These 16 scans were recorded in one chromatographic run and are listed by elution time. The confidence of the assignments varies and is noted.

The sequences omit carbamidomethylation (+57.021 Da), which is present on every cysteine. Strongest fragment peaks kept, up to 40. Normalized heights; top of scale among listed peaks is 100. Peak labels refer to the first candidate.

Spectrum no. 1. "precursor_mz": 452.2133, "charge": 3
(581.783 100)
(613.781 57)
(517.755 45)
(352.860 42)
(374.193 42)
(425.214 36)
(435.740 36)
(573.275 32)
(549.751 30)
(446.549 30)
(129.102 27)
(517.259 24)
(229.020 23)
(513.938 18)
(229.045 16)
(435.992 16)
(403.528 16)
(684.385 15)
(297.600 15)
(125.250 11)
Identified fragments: nothing assigned
First choice: not identified

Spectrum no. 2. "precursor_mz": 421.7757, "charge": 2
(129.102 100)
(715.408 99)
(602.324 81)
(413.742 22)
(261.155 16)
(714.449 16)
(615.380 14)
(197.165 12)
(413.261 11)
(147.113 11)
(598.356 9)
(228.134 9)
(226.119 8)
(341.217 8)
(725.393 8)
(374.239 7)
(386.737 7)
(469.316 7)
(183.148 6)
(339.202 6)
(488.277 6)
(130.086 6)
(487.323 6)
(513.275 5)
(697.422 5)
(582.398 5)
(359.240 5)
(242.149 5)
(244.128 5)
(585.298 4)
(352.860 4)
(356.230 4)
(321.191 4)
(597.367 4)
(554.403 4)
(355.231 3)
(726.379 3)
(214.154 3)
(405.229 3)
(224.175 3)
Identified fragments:
129.10	y1-H2O
261.16	y2
714.45	y6
615.38	y5
413.26	parent-NH3^2
147.11	y1
598.36	y5-NH3
341.22	internal VQI
374.24	y3
469.32	b4
339.20	b3-NH3
130.09	y1-NH3
487.32	y4
697.42	y6-NH3
582.40	b5
244.13	y2-NH3
356.23	b3
554.40	a5
355.23	internal QII
First choice: KVQIINK (firm)
PTMs: none | Calculated mass: 841.5385 Da | Intensity explained: 45% | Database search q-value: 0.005 | Protein's organism: Homo sapiens

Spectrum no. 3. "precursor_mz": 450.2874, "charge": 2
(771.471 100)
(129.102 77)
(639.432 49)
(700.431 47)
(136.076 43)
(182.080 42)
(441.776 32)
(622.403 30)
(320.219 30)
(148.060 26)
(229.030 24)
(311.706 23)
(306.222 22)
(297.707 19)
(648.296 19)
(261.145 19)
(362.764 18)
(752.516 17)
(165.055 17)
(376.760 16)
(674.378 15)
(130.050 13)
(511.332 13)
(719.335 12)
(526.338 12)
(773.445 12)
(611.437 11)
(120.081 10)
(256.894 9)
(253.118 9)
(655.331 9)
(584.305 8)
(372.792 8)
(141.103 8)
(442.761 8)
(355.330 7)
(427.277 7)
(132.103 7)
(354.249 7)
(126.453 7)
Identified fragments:
771.47	y7
639.43	b6
700.43	y6
441.78	parent-NH3^2
622.40	b6-NH3
320.22	b6^2
148.06	y1
311.71	b6-NH3^2
261.15	y2
752.52	b7
376.76	b7^2
130.05	y1-H2O
611.44	a6
427.28	b4
First choice: KAARVIIE (good)
PTMs: none | Calculated mass: 898.5600 Da | Intensity explained: 49% | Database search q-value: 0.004 | Protein's organism: Homo sapiens

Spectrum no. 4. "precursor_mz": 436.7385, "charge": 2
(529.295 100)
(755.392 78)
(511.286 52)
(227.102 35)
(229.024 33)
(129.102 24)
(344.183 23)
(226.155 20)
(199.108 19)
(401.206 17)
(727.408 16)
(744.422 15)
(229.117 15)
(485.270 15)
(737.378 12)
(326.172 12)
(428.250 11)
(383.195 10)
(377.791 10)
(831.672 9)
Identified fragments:
529.30	b5
755.39	b7
511.29	b5-H2O
227.10	internal PE
344.18	y3
226.16	b2
199.11	internal PT
401.21	internal PTTT
229.12	y2-H2O
737.38	b7-H2O
326.17	y3-H2O
428.25	b4
First choice: KPTTTPEV (good)
PTMs: none | Calculated mass: 871.4651 Da | Intensity explained: 75% | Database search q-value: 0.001 | Protein's organism: Homo sapiens

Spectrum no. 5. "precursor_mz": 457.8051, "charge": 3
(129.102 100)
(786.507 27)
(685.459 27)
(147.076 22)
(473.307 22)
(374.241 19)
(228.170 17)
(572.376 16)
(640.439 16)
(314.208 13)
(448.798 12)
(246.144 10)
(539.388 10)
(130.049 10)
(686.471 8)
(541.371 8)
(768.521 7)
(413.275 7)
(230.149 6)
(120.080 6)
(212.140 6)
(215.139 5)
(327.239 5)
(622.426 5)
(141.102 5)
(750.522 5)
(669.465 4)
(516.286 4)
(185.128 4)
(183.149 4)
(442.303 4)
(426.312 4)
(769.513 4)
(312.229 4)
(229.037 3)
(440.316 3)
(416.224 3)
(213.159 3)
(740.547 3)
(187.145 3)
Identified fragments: nothing assigned
First choice: not identified

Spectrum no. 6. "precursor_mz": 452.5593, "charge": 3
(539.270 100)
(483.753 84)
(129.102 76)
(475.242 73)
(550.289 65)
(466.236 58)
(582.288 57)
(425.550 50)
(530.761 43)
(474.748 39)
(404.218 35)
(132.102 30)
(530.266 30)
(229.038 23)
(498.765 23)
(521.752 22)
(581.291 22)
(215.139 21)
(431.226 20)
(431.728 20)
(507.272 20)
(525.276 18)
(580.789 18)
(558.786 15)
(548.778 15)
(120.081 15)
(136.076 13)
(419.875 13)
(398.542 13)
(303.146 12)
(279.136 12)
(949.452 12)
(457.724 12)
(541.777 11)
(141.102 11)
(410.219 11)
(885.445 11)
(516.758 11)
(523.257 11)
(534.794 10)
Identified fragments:
539.27	b9^2
475.24	b8^2
466.24	b8-H2O^2
530.76	b9-NH3^2
132.10	y1
530.27	b9-H2O^2
215.14	y2-CH4SO
431.23	parent-CH4SO^3
431.73	b7^2
279.14	y2
First choice: KTTM(ox)RDLSQM(ox)L (good)
PTMs: oxidation on M4 and oxidation on M10 | Calculated mass: 1354.6585 Da | Intensity explained: 35% | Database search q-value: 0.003 | Protein's organism: Homo sapiens

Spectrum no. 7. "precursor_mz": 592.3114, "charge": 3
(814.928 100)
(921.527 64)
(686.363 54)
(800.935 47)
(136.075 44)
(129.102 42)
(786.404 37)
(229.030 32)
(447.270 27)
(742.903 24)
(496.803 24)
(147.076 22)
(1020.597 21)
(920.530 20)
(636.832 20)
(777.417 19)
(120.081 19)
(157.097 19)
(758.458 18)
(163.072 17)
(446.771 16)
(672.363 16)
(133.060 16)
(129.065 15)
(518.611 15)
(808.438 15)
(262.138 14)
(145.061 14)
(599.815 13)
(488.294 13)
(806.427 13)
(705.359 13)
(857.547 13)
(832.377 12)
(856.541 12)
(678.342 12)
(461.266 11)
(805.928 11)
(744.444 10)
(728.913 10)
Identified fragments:
814.93	b15^2
686.36	b12^2
786.40	b7
742.90	b13^2
147.08	y2
636.83	b11^2
777.42	b14-H2O^2
129.07	y2-H2O
806.43	b15-NH3^2
805.93	b15-H2O^2
First choice: KISRDADCRAVVISGAG (good)
PTMs: only the fixed ones | Calculated mass: 1773.9156 Da | Intensity explained: 34% | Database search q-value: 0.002 | Protein's organism: Homo sapiens

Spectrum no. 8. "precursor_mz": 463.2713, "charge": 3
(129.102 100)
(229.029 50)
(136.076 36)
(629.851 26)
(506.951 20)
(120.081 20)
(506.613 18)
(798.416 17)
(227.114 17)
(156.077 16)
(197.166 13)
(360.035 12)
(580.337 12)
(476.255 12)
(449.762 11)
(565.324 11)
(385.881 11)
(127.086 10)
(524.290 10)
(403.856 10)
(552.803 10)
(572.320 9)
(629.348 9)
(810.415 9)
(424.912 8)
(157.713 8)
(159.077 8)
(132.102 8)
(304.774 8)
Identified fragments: nothing assigned
First choice: unidentified

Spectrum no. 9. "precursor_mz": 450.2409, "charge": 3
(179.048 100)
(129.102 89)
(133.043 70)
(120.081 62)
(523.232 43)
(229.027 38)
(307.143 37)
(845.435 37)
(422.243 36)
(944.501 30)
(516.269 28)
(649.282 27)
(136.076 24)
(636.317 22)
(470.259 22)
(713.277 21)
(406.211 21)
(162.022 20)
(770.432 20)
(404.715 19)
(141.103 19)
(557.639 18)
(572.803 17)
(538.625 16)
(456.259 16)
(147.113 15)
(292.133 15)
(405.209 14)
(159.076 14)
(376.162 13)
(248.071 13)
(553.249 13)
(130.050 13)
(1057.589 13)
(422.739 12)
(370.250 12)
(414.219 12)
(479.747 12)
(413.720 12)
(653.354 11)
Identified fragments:
179.05	y1
133.04	imm. C(cam)
845.44	b8
944.50	b9
292.13	y2
1057.59	b10
414.22	b8-H2O^2
First choice: KVKSSDEAVILC (good)
PTMs: only the fixed ones | Calculated mass: 1347.7068 Da | Intensity explained: 26% | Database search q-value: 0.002 | Protein's organism: Homo sapiens

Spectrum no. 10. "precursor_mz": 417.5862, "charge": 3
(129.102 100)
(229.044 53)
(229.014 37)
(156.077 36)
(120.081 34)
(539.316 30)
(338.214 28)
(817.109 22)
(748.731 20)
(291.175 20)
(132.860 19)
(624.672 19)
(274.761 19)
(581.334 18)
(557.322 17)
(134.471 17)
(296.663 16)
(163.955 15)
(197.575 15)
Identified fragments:
156.08	y1
539.32	b5-H2O
291.18	y5^2
581.33	y5
557.32	b5
First choice: KLVDTLPSIKH (good)
PTMs: none | Calculated mass: 1249.7394 Da | Intensity explained: 23% | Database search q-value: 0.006 | Protein's organism: Homo sapiens

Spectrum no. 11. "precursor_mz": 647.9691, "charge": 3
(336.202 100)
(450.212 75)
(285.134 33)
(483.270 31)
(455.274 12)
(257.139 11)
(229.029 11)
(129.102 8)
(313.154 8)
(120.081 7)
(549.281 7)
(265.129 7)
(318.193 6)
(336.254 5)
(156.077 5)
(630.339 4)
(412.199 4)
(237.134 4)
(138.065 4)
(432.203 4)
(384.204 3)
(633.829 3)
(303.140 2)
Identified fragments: nothing assigned
First choice: not identified

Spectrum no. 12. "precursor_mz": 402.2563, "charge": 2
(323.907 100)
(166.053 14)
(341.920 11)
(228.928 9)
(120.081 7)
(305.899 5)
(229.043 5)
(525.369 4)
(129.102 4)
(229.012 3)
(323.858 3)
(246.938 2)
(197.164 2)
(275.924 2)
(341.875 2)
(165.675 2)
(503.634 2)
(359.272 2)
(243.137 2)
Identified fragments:
166.05	y1
525.37	b5
First choice: KLIVALM(ox) (tentative)

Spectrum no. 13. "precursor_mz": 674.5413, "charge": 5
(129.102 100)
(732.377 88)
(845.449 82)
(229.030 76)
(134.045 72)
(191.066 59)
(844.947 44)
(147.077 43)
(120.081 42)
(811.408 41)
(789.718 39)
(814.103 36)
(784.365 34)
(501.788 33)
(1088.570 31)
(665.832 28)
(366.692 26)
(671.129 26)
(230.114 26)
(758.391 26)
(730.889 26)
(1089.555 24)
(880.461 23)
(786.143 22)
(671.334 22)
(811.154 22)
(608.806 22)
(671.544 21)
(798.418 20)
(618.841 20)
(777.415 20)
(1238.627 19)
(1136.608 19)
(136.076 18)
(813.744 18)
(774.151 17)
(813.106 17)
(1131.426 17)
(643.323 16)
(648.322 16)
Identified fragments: nothing assigned
First choice: no confident match

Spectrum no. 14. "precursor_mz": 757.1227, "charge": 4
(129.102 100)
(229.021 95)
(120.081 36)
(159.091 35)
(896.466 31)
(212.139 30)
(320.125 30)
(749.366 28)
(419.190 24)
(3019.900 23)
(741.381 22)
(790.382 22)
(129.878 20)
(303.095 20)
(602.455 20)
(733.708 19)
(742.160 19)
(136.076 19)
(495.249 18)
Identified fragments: nothing assigned
First choice: unidentified

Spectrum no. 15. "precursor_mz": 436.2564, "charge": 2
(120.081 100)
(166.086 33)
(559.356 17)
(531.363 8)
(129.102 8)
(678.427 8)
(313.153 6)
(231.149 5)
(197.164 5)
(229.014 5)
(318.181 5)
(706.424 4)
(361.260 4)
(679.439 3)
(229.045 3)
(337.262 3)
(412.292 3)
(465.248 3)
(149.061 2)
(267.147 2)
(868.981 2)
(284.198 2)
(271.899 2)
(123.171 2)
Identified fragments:
120.08	imm. F
166.09	y1
559.36	b5
531.36	a5
678.43	a6
313.15	y2
318.18	internal LGF
706.42	b6
337.26	b3-H2O
412.29	b4
465.25	internal LGFF
First choice: KILGFFF (fair)

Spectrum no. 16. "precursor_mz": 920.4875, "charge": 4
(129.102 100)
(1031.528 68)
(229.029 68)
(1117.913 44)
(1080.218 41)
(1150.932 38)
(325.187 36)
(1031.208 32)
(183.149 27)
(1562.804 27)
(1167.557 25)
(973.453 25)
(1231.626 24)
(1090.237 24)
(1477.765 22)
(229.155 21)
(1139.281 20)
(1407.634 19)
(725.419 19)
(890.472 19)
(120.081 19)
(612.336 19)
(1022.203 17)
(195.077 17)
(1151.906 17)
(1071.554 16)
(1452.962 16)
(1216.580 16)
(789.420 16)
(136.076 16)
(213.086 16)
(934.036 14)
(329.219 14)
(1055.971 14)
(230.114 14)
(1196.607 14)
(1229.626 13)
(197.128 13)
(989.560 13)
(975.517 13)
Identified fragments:
1117.91	b29^3
1080.22	b28^3
1150.93	b30^3
1231.63	b21^2
1477.77	b26^2
229.16	y2
725.42	b7
120.08	imm. F
612.34	b6
136.08	imm. Y
329.22	b3
First choice: KSLPADILYEDQQCLVFRDVAPQAPVHFLVIP (good)
PTMs: only the fixed ones | Calculated mass: 3677.9280 Da | Intensity explained: 28% | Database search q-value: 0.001 | Protein's organism: Homo sapiens

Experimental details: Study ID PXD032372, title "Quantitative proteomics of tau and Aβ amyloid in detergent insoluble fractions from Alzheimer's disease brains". Sample: Homo sapiens. 1% sarkosyl extraction of frontal cortex, 100,000g pellet, trypsin or Lys-N digestion, stable isotope labelled standards, label-free LC-MS/MS on Orbitrap. Recorded for this sample: material: frontal cortex; clinical group: Alzheimer's disease. Digest: Lys-N. For these measurements the instrument was Orbitrap Eclipse and fragmentation was done by HCD.